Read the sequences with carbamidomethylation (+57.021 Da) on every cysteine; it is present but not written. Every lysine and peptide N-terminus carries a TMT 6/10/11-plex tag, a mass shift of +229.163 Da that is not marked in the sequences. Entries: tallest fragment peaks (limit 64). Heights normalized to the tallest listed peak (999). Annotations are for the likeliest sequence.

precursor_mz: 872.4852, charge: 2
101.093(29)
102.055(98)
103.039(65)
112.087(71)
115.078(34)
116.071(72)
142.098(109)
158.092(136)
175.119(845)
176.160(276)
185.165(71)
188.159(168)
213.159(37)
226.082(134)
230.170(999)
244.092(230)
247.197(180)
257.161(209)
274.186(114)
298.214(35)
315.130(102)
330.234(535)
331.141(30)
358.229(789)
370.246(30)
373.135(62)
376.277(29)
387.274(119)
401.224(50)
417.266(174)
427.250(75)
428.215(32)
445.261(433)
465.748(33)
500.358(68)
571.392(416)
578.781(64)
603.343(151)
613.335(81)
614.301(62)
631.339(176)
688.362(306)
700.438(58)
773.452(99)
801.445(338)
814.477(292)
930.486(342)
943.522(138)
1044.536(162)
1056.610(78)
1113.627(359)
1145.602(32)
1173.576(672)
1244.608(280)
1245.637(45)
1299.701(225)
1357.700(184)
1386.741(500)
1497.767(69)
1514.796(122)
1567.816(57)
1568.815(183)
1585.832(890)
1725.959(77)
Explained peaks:
y1+	175.119
y2+	274.186
y3+	387.274
y4+	500.358
y5+	571.392
y6+	700.438
y7+	814.477
y8+	943.522
y9+	1056.610
y10+	1113.627
y11+	1299.701
y12+	1386.741
b1+	358.229
b2+	445.261
b3+	631.339
b4+	688.362
b5+	801.445
b6+	930.486
b7+	1044.536
b8+	1173.576
b9+	1244.608
b10+	1357.700
y1-NH3+	158.092
y2-NH3+	257.161
y3-NH3+	370.246
b2-H2O+	427.250
b3-H2O+	613.335
a1+	330.234
a2+	417.266
a3+	603.343
a5+	773.452
internal IV-CO	185.165
internal IV	213.159
internal EN-H2O	226.082
internal EN	244.092
internal ALI	298.214
internal NEA	315.130
internal SWG	331.141
internal ENE	373.135
internal NEAL	428.215
immonium E	102.055
immonium R-NH3	112.087
tag ion	230.170
Proposed peptide: QSWGLENEALIVR [0.99]
Mods: only the fixed ones
Molecular formula: C75[13C]4H127N20[15N]O23
Calculated mass: 1742.9518 Da
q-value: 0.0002
Protein: Interleukin-1 receptor-like 1 (IL1RL1, Q01638)
Observed mass: 1742.956 Da
Order not fixed by the main ion series: none

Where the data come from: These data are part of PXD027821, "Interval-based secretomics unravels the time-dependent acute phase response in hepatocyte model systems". Species sampled: Homo sapiens. The peptides result from digestion with trypsin. Mass spectrometer used: Q Exactive.